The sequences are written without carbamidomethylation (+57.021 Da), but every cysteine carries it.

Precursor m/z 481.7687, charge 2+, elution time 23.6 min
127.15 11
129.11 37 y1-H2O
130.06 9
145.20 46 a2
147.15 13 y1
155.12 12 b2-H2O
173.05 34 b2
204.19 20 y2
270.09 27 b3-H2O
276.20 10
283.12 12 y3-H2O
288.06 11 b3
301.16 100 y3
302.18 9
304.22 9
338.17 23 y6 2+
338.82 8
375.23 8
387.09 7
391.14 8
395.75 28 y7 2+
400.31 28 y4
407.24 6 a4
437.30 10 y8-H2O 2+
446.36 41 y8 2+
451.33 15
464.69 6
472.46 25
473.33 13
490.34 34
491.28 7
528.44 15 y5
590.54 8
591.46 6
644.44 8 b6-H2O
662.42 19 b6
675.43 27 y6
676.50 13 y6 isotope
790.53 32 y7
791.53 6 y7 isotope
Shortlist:
- ATDFKVPGK (99%)
Molecular formula: C44H71N11O13
Cleavages seen: 8 of 8
Species: Methylorubrum extorquens

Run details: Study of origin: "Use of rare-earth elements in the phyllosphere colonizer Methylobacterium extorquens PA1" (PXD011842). organism=Methylorubrum extorquens PA1. Sample conditions: strain: PA1; material: bacterial cells; setting: in planta (Arabidopsis thaliana phyllosphere). The sample was digested using trypsin. Instrument: Orbitrap Fusion; fragmentation: HCD. Fragments were measured at unit resolution, so match them within 0.5 m/z.